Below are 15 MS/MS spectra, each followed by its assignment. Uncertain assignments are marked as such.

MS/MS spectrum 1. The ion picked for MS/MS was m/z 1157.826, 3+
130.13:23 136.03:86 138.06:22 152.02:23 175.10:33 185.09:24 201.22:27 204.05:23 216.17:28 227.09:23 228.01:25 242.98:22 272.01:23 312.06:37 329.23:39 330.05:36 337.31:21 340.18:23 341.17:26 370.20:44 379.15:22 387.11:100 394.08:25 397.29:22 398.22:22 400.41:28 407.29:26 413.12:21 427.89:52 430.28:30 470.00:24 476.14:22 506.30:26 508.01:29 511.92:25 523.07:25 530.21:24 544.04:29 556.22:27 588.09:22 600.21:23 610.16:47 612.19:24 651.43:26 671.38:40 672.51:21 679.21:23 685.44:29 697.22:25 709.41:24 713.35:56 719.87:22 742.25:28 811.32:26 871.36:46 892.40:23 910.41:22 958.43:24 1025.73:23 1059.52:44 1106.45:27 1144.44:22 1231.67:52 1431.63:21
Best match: not identified

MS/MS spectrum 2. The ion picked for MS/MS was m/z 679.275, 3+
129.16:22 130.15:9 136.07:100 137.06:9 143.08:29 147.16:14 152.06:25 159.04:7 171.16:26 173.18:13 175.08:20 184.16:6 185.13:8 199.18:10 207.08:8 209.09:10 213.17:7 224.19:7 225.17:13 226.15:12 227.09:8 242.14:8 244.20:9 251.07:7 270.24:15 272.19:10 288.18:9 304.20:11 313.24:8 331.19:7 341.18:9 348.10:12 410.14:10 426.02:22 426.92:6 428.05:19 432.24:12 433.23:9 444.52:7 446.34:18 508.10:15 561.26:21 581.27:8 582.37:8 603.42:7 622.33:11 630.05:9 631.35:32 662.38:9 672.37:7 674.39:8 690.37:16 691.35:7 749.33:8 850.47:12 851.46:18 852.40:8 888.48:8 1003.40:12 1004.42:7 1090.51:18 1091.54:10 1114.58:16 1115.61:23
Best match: GLVAAYSGESDS(ph)EEEQER (fairly confident); else GLVAAYSGES(ph)DSEEEQER (doubtful)
Calculated mass: 2034.8055 Da | Stretches of unproven order: G1-L2, A5-S7, G8-E13
Peaks accounted for for the first candidate: 175.08 y1, 304.20 y2, 432.24 y3, 561.26 y4, 690.37 y5, 171.16 b2, 270.24 b3, 341.18 b4, 662.38 b7, 672.37 y5-H2O, 888.48 y7-H3PO4, 1003.40 y8-H3PO4, 143.08 a2, 242.14 a3, 313.24 a4, 136.07 Imm-Y, 691.35 y5 M+1, 1004.42 y8-H3PO4 M+1

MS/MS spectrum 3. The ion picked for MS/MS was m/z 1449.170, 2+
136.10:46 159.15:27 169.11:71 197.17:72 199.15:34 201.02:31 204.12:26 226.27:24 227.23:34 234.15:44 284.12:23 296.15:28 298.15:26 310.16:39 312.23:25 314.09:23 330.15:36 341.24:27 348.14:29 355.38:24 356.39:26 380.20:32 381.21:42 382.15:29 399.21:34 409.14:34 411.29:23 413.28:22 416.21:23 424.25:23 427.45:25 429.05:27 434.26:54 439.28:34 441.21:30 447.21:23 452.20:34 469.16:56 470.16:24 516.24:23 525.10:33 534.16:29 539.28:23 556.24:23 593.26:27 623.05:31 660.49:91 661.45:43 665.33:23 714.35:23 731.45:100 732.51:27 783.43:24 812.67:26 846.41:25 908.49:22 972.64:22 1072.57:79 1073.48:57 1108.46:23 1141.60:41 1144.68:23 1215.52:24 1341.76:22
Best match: unknown

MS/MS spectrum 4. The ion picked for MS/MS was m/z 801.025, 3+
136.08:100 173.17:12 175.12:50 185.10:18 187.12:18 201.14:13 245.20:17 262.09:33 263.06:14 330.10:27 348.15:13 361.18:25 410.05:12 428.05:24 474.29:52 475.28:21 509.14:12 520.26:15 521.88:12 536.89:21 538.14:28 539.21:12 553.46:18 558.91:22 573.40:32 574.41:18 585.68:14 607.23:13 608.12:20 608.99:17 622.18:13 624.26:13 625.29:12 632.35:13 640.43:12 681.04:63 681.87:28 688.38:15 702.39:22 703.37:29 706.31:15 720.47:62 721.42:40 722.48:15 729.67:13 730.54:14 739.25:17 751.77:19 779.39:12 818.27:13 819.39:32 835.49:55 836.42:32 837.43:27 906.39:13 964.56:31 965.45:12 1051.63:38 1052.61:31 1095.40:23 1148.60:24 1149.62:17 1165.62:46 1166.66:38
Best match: ISVS(ph)S(ph)DSVSTLNSEDFVLVSR (tentative); else ISVS(ph)SDS(ph)VSTLNSEDFVLVSR (doubtful); else ISVS(ph)SDSVS(ph)TLNSEDFVLVSR (doubtful); else IS(ph)VSS(ph)DSVSTLNSEDFVLVSR (doubtful)
Peaks accounted for for the first candidate: 175.12 y1, 262.09 y2, 361.18 y3, 474.29 y4, 573.40 y5, 720.47 y6, 835.49 y7, 964.56 y8, 1165.62 y10, 201.14 b2, 245.20 y2-NH3, 1148.60 y10-NH3, 818.27 b7-H2O, 553.46 b10-H2O²⁺, 173.17 a2, 1051.63 y9 or y18²⁺, 475.28 y4 M+1, 836.42 y7 M+1, 965.45 y8 M+1, 1149.62 y10-NH3 M+1, 1166.66 y10 M+1

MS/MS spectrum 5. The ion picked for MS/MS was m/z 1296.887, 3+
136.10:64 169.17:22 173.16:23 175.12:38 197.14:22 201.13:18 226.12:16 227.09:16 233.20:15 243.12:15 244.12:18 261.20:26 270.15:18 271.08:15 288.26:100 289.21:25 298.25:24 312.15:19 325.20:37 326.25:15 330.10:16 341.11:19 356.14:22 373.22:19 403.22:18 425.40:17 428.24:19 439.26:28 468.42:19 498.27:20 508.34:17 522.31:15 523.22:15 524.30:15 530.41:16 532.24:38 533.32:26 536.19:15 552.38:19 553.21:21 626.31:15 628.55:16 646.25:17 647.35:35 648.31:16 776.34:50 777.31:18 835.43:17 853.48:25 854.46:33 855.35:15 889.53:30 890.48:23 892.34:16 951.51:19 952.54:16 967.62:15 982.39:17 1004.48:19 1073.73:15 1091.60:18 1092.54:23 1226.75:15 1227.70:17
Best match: unidentified

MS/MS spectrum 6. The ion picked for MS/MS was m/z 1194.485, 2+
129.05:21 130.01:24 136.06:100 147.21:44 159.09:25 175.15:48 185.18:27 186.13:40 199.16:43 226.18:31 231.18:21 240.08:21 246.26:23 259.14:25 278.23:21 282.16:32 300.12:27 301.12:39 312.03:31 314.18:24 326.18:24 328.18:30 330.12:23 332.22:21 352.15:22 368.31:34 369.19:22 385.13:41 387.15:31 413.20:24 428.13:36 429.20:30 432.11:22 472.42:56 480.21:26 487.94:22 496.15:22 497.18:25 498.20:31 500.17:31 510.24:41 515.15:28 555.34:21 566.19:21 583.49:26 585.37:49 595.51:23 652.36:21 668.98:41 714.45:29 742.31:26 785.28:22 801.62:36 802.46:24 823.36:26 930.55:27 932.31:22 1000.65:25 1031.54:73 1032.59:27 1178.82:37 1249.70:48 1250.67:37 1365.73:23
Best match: not identified

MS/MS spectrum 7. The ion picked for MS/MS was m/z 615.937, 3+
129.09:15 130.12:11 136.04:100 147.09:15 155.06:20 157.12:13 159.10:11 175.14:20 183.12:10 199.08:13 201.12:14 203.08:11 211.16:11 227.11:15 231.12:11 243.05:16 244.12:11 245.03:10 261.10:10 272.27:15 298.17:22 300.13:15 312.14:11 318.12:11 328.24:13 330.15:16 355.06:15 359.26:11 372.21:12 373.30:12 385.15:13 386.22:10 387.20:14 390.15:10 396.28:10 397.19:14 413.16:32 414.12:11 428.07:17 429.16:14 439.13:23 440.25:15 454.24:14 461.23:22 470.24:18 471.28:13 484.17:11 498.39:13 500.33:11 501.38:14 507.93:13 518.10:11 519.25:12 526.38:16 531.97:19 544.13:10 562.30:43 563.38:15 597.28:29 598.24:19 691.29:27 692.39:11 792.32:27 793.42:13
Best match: S(ph)LDDIAMDLTETGTQR (leaning); else SLDDIAMDLT(ph)ETGTQR (doubtful)
Peaks accounted for for the first candidate: 175.14 y1, 461.23 y4, 562.30 y5, 691.29 y6, 792.32 y7, 157.12 y1-H2O, 387.20 y3-NH3, 183.12 b2-H3PO4, 298.17 b3-H3PO4, 413.16 b4-H3PO4, 597.28 b6-H3PO4, 414.12 b4-H3PO4 M+1, 563.38 y5 M+1, 692.39 y6 M+1, 793.42 y7 M+1

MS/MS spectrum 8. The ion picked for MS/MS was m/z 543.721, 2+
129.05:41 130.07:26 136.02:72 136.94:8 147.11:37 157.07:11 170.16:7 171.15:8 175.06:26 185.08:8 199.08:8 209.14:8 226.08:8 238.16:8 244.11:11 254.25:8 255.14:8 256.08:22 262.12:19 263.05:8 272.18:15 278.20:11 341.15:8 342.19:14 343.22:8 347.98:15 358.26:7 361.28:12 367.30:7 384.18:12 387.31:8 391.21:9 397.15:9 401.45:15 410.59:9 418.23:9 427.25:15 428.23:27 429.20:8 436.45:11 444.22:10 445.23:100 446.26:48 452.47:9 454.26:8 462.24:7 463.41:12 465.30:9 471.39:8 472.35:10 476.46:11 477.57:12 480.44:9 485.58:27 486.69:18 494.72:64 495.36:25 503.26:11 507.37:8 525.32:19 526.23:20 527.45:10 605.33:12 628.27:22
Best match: S(ph)EGKEDVDK (confident)
Calculated mass: 1085.4278 Da | Stretches of unproven order: S1-G3, E5-D6
Peaks accounted for: 147.11 y1, 262.12 y2, 361.28 y3, 605.33 y5, 367.30 y6²⁺, 129.05 y1-H2O, 199.08 b2-H3PO4, 256.08 b3-H3PO4, 384.18 b4-H3PO4, 628.27 b6-H3PO4, 454.26 a4, 494.72 parent-H3PO4²⁺

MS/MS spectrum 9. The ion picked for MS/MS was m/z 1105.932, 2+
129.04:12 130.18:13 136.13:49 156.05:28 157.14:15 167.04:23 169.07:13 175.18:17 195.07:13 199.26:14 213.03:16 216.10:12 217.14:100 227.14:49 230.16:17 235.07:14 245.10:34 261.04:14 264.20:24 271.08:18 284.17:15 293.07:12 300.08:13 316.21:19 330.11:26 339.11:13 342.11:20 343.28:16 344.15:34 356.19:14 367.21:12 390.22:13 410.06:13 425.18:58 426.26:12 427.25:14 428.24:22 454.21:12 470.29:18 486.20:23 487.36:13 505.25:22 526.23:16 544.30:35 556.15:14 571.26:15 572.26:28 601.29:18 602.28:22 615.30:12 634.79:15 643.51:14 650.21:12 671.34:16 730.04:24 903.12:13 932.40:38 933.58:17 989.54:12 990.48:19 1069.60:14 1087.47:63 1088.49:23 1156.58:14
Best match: (pyro)-QSEPFVASQS(ph)PPYEDGSADH (leaning); else (pyro)-QSEPFVAS(ph)QSPPYEDGSADH (doubtful)
Peaks accounted for for the first candidate: 156.05 y1, 271.08 y2, 342.11 y3, 486.20 y5, 601.29 y6, 990.48 y9, 1087.47 y10, 544.30 y10²⁺, 425.18 b4, 572.26 b5, 671.34 b6, 300.08 a3, 136.13 Imm-Y, 426.26 b4 M+1, 1088.49 y10 M+1

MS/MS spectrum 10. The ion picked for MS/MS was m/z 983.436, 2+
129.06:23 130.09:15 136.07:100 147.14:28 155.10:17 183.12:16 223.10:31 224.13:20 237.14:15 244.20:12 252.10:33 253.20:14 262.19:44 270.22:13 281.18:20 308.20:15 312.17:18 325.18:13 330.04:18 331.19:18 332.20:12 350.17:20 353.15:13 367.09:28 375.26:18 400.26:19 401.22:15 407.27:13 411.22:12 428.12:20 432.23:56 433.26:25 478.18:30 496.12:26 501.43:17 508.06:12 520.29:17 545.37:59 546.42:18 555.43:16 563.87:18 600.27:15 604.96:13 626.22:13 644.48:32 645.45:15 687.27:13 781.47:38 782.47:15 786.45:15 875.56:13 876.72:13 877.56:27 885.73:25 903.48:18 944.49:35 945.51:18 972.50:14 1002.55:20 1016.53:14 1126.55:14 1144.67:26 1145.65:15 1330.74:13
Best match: S(ph)LS(ph)TSGESLYHVLGLDK (doubtful); else S(ph)LSTS(ph)GESLYHVLGLDK (doubtful); else S(ph)LST(ph)SGESLYHVLGLDK (doubtful); else SLS(ph)TS(ph)GESLYHVLGLDK (doubtful)
Peaks accounted for for the first candidate: 147.14 y1, 262.19 y2, 375.26 y3, 432.23 y4, 545.37 y5, 644.48 y6, 781.47 y7, 944.49 y8, 1144.67 y10, 1330.74 y12, 281.18 b2, 129.06 y1-H2O, 244.20 y2-H2O, 183.12 b2-H3PO4, 350.17 b3-H3PO4, 136.07 Imm-Y, 546.42 y5 M+1, 645.45 y6 M+1, 782.47 y7 M+1, 945.51 y8 M+1, 1145.65 y10 M+1

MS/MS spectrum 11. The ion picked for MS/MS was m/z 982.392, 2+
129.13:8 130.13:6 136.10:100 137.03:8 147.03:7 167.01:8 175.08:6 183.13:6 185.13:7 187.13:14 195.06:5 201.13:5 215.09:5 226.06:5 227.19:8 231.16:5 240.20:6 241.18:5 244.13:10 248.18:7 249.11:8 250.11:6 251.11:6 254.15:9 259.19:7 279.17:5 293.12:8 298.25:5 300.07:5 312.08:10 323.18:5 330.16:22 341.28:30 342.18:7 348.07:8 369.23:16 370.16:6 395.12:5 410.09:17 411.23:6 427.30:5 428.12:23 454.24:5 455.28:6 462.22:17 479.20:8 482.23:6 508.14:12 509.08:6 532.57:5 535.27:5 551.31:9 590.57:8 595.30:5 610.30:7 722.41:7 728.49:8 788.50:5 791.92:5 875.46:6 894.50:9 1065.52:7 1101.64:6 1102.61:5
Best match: SPSDLS(ph)PES(ph)PVLS(ph)SPPK (doubtful); else SPSDLS(ph)PES(ph)PVLSS(ph)PPK (doubtful); else S(ph)PSDLSPES(ph)PVLSS(ph)PPK (doubtful); else S(ph)PSDLSPES(ph)PVLS(ph)SPPK (doubtful)
Peaks accounted for for the first candidate: 147.03 y1, 341.28 y3, 428.12 y4, 595.30 y5, 185.13 b2, 129.13 y1-H2O, 226.06 y2-H2O, 227.19 y2-NH3, 323.18 y3-H2O, 410.09 y4-H2O, 610.30 y6-H3PO4, 167.01 b2-H2O, 254.15 b3-H2O, 369.23 b4-H2O, 482.23 b5-H2O, 244.13 y2 or a3

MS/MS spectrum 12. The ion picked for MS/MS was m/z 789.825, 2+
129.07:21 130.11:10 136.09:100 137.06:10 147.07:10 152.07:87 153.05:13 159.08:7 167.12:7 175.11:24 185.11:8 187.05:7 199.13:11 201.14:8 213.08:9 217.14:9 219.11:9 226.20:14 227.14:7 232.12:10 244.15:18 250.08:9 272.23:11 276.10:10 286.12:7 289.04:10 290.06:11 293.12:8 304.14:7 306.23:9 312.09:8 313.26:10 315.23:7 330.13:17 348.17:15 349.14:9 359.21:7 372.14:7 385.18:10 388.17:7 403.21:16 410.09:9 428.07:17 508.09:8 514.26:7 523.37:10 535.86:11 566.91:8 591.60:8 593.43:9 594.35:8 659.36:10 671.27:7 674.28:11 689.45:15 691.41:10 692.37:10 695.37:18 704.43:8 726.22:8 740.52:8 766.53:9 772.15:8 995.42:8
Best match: no confident match

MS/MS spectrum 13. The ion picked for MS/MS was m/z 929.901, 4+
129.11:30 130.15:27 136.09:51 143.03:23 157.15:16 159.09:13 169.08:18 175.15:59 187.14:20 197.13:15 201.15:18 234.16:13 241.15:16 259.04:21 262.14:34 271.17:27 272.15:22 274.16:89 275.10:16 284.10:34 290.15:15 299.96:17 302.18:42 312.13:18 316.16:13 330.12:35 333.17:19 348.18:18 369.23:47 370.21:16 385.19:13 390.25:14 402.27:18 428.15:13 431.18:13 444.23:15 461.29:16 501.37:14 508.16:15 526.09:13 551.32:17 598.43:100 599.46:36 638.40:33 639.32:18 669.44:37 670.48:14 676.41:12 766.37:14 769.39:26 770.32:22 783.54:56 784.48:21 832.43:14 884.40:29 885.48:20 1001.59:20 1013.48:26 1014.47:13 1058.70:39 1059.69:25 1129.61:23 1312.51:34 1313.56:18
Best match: not identified

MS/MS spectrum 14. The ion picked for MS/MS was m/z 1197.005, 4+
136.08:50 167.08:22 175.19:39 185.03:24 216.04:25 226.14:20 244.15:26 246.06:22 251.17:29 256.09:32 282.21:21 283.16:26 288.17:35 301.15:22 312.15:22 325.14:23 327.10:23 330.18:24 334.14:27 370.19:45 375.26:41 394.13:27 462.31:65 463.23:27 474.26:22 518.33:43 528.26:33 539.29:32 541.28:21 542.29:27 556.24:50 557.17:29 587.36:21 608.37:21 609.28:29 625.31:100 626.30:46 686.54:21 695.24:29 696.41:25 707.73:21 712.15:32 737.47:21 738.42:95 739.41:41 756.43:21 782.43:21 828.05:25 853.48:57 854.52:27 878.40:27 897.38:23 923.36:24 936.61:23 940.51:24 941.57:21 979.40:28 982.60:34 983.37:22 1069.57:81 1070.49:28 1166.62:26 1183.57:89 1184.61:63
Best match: no peptide assigned

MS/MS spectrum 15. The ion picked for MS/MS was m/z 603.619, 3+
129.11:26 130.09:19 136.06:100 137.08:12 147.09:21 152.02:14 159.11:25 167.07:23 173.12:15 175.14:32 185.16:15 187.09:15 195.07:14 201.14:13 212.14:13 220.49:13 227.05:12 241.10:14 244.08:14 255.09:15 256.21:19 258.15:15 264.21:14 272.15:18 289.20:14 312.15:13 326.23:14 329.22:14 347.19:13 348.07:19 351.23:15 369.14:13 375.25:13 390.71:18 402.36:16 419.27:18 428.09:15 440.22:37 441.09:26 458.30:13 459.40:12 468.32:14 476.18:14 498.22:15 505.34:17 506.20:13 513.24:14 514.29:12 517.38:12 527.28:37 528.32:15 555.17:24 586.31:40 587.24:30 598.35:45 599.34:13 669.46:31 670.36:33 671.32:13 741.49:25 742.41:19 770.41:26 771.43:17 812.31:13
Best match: unassigned

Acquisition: Species sampled: Mus musculus. Instrument | Orbitrap Fusion Lumos. Expect fragment mass errors of up to 0.5 m/z.